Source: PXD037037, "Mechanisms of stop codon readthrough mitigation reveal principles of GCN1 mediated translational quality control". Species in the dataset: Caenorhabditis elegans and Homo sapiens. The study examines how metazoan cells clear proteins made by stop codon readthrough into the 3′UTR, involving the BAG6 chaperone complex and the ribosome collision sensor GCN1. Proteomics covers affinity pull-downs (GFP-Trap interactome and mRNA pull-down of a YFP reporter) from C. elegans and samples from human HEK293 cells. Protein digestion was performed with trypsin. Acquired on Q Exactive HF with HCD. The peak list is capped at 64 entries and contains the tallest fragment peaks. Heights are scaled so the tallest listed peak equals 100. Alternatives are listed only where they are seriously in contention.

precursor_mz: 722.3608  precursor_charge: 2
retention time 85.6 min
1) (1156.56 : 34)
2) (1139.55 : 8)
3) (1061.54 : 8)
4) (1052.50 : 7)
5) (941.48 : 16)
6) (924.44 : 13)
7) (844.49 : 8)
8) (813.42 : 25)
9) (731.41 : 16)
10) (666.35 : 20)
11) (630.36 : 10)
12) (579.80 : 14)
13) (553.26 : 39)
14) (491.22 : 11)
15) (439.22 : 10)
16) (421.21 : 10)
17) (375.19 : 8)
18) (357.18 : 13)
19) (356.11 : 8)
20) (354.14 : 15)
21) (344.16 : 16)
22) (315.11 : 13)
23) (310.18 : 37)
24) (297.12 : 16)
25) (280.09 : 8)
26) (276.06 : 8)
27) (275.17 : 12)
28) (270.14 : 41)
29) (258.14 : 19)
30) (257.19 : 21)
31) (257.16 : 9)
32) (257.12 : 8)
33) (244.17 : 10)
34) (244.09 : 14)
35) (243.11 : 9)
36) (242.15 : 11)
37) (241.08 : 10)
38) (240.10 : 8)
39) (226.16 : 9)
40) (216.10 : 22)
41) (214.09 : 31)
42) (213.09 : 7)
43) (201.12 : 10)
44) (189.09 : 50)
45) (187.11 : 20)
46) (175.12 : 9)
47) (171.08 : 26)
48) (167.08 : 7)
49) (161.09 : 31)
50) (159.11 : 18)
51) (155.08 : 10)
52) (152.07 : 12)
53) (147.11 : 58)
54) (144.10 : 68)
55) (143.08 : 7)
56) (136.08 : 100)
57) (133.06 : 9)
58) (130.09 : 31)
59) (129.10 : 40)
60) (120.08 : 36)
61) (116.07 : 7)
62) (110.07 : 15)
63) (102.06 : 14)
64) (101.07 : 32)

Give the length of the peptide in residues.
12 residues in total.

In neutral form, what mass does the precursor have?
Evaluating 2 × (m/z − 1.00728) gives 1442.707 Da.

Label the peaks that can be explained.
y1 = 147.11, y2 = 310.18, y3 = 439.22, y4 = 553.26, y5 = 666.35, y6 = 813.42, y7 = 941.48, y9 = 1156.56, b2 = 189.09, b4 = 375.19, y1-H2O = 129.10, y1-NH3 = 130.09, y3-H2O = 421.21, y7-NH3 = 924.44, y8-NH3 = 1052.50, y9-NH3 = 1139.55, b2-H2O = 171.08, b3-H2O = 270.14, b4-H2O = 357.18, a2 = 161.09, int(SV-CO) = 159.11, int(SV) = 187.11, int(SQ) = 216.10, int(NE) = 244.09, int(QQ) = 257.12, int(SQQ) = 344.16, int(SQQF) = 491.22, Q immonium = 101.07, E immonium = 102.06, F immonium = 120.08, Y immonium = 136.08

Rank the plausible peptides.
#1 TSVSQQFINEYK - almost certain